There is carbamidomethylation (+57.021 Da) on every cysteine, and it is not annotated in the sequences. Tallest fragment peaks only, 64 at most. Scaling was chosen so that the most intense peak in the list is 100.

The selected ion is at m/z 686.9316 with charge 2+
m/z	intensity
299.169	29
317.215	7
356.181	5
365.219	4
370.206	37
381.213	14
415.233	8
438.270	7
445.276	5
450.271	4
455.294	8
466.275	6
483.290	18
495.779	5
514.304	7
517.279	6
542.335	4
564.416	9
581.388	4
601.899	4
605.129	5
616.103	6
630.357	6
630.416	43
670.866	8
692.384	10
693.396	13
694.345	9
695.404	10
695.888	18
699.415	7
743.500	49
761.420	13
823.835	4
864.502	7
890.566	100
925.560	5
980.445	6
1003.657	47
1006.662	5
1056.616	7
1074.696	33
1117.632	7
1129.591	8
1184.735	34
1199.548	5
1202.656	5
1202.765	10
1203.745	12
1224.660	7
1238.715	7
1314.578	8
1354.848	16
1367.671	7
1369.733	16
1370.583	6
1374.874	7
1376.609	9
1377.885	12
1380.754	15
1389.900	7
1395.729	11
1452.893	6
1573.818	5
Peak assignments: b3 (299.17) | y3 (317.22) | b4 (370.21) | int ALFL (445.28) | a5 (455.29) | b5 (483.29) | b6 (630.36) | y6 (630.42) | y7 (743.50) | y8 (890.57) | y9 (1003.66) | y10 (1074.70) | y11-18 (1184.74)
Best candidate: GIQALFLSLIGLK (99%)
Mass error: -0.2 ppm
Matched intensity: 51%
Bond coverage: 6 of 12
Protein: Helicase POLQ-like (Helq, Q2VPA6)
Protein's organism: Mus musculus
Observed mass: 1371.849 Da
Stretches of unproven order: G1-Q3, S8-I10, G11-K13

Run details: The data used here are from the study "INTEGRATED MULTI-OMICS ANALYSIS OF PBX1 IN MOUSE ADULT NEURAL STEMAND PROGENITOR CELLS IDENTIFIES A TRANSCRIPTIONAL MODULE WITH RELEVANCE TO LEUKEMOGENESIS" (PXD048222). Material from Mus musculus was analysed. Peptides were produced with trypsin as the protease. The mass spectrometer was timsTOF Pro 2. Note that fragments of known charge are reported as if singly charged.